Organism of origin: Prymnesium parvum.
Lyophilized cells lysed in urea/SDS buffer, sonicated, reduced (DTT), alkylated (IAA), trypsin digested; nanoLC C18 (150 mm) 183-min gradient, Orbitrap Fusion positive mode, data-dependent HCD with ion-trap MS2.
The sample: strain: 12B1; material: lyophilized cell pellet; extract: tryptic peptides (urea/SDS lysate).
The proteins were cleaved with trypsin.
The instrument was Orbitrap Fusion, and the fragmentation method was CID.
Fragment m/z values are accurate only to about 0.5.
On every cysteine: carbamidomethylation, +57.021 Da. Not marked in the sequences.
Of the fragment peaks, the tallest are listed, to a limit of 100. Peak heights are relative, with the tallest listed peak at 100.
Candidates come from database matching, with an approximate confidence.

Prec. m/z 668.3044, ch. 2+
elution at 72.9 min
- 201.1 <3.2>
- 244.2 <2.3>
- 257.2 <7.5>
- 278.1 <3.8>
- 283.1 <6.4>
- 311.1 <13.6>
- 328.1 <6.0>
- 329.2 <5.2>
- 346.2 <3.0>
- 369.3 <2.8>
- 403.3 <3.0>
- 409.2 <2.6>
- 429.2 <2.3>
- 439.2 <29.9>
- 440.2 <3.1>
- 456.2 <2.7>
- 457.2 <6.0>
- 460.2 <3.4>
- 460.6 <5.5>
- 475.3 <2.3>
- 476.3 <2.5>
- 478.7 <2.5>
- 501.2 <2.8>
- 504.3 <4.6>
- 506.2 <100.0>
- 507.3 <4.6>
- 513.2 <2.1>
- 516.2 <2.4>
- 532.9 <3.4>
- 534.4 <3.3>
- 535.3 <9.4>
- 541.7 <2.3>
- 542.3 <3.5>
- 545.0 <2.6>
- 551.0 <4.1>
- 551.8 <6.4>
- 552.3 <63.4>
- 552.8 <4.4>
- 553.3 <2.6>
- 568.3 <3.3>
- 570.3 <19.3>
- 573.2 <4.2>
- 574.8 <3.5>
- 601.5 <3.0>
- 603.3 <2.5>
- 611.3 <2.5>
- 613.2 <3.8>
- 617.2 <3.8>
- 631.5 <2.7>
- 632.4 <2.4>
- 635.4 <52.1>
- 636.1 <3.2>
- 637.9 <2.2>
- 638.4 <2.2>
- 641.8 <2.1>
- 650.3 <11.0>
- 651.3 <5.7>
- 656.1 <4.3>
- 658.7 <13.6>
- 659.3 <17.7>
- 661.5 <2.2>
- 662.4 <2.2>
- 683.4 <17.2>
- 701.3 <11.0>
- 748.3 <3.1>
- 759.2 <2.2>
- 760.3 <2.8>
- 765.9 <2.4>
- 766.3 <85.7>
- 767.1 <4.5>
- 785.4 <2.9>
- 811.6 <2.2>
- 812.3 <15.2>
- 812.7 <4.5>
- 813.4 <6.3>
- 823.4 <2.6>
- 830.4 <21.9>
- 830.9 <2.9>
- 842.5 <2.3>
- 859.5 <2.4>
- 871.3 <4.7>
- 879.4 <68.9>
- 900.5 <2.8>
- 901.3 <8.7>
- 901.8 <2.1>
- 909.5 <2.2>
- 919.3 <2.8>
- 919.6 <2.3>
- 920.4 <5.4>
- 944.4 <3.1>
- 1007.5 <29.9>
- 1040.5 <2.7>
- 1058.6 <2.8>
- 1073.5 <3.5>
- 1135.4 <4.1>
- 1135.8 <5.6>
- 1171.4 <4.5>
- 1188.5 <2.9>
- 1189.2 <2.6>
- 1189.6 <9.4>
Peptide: EAGAQLMEPMMK
Conf.: near certain, 99%
Lower-ranked matches: none
PTMs: none
Chemical formula: C55H94N14O18S3
Calculated mass: 1334.6033 Da
Precursor neutral mass: 1334.594 Da
Residues whose order the peaks leave open: E1-A2, G3-A4, M11-K12
Peak assignments: b2 at 201.1, y2 at 278.1, b4-H2O at 311.1, y3 at 409.2, a5 at 429.2, b5-H2O at 439.2, b5 at 457.2, y4 at 506.2, y4 iso1 at 507.3, b6-H2O at 552.3, b6 at 570.3, y5 at 635.4, precursor-H2O 2+ at 659.3, b7-H2O at 683.4, b7 at 701.3, y6-H2O at 748.3, y6 at 766.3, b8-H2O at 812.3, b8 at 830.4, y7 at 879.4, y8 at 1007.5, b10-H2O at 1040.5, y11-H2O at 1188.5, b11 or y11-NH3 at 1189.6